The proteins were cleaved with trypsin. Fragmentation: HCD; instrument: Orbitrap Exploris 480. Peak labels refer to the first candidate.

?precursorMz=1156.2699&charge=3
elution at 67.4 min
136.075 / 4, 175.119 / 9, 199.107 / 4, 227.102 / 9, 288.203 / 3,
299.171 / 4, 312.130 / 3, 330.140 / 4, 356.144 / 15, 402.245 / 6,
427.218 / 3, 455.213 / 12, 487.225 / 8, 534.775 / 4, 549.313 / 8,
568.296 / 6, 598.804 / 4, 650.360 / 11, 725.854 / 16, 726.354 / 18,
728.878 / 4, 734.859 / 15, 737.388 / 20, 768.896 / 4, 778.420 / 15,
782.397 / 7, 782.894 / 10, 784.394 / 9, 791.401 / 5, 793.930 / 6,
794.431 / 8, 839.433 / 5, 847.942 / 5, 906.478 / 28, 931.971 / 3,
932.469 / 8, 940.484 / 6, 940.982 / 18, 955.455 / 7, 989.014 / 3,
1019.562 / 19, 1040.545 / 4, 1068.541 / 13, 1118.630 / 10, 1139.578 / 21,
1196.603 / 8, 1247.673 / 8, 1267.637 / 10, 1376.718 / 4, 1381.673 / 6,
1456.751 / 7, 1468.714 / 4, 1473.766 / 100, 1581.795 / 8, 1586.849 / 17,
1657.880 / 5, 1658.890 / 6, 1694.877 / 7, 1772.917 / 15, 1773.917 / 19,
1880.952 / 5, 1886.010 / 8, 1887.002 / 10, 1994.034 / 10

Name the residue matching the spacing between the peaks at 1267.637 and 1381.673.
A gap of 114.036 fits asparagine (N), residue mass 114.043.

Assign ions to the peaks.
175.119 -> y1 | 199.107 -> internal PE-28 | 227.102 -> internal PE | 288.203 -> y2 | 299.171 -> internal NLA | 330.140 -> internal GANS | 356.144 -> internal PEE | 402.245 -> y3 | 455.213 -> internal PEEV | 487.225 -> b4 | 534.775 -> b10^2+ | 549.313 -> y4 | 568.296 -> internal PEEVI | 598.804 -> b12^2+ | 650.360 -> y5 | 725.854 -> b15-18^2+ | 726.354 -> b15-18^2+ isotope | 728.878 -> y12-17^2+ | 734.859 -> b15^2+ | 737.388 -> y12^2+ | 778.420 -> y6 | 782.397 -> b16-18^2+ | 782.894 -> b16-17^2+ | 784.394 -> b7 | 791.401 -> b16^2+ | 793.930 -> y13^2+ | 794.431 -> y13^2+ isotope | 839.433 -> b17-17^2+ | 847.942 -> b17^2+ | 906.478 -> y7 | 931.971 -> b19-18^2+ | 932.469 -> b19-17^2+ | 940.982 -> b19^2+ | 955.455 -> b9 | 1019.562 -> y8 | 1040.545 -> a10 | 1068.541 -> b10 | 1118.630 -> y9 | 1139.578 -> b11 | 1196.603 -> b12 | 1247.673 -> y10 | 1267.637 -> b13 | 1376.718 -> y11 | 1381.673 -> b14 | 1456.751 -> y12-17 | 1468.714 -> b15 | 1473.766 -> y12 | 1581.795 -> b16 | 1586.849 -> y13 | 1657.880 -> y14 | 1658.890 -> y14 isotope | 1694.877 -> b17 | 1772.917 -> y15 | 1773.917 -> y15 isotope | 1880.952 -> b19 | 1886.010 -> y16 | 1887.002 -> y16 isotope | 1994.034 -> b20

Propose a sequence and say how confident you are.
TNDRPSIGNLAGANSLLN[+0.9840]ALPEEVIQQTFNLR, probability 95%

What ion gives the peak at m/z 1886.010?
m/z 1886.010 = y16; the last 16 residues (LNALPEEVIQQTFNLR), charge 1+.

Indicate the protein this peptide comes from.
Glycinin G3 (GY3, P11828, Glycine max), residues 422 to 453.

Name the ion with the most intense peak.
m/z 1473.766 is assigned as y12, that is, the last 12 residues (PEEVIQQTFNLR), charge 1+.